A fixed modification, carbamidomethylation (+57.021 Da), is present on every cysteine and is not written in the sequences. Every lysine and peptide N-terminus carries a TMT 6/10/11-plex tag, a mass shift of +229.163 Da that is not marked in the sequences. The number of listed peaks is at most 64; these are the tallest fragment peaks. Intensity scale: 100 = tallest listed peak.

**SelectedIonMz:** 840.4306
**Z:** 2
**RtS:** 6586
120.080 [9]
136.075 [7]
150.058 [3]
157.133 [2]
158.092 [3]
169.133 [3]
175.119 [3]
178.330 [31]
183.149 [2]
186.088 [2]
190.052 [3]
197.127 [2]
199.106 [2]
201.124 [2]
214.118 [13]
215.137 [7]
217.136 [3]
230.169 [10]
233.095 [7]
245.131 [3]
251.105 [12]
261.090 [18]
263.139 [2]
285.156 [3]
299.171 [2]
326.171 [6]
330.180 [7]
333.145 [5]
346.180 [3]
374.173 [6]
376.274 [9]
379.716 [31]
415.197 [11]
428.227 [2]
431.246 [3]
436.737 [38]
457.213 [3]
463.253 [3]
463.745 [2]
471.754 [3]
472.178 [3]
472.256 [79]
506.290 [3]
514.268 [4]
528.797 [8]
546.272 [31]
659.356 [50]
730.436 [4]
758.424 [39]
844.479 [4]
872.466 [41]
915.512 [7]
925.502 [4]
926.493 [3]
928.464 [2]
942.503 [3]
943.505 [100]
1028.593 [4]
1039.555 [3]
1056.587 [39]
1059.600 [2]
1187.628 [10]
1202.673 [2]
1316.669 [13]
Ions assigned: 150.058 = y1, 251.105 = y2, 431.246 = b2, 546.272 = b3, 659.356 = b4, 758.424 = b5, 872.466 = b6, 943.505 = b7, 1056.587 = b8, 1187.628 = b9, 1316.669 = b10, 233.095 = y2-H2O, 346.180 = y3-H2O, 925.502 = b7-H2O, 1039.555 = b8-NH3, 915.512 = a7, 1028.593 = a8, 158.092 = int. NA-CO, 186.088 = int. NA, 197.127 = int. LT-H2O, 214.118 = int. VN, 215.137 = int. LT, 217.136 = int. IM-CO, 245.131 = int. IM, 261.090 = int. ME, 285.156 = int. VNA, 299.171 = int. NAI, 374.173 = int. IME, 230.169 = cleaved tag
Proposed peptide: SNDIVNAIMELTM (99%)
Modified residues: only the fixed ones
Mass error: -0.4 ppm
Bonds covered: 11 of 12
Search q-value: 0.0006
Peptide ends: one end was not made by the enzyme

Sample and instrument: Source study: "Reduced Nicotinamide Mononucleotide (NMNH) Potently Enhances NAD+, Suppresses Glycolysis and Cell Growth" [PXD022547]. Taxon: Homo sapiens. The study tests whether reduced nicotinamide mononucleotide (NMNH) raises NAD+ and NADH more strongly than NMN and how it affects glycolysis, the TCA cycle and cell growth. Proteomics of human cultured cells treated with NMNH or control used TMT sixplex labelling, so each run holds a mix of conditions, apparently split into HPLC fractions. Sample conditions: material: cultured cells. Proteins were proteolysed with trypsin. The spectra come from Orbitrap Fusion Lumos, and fragmentation was by HCD.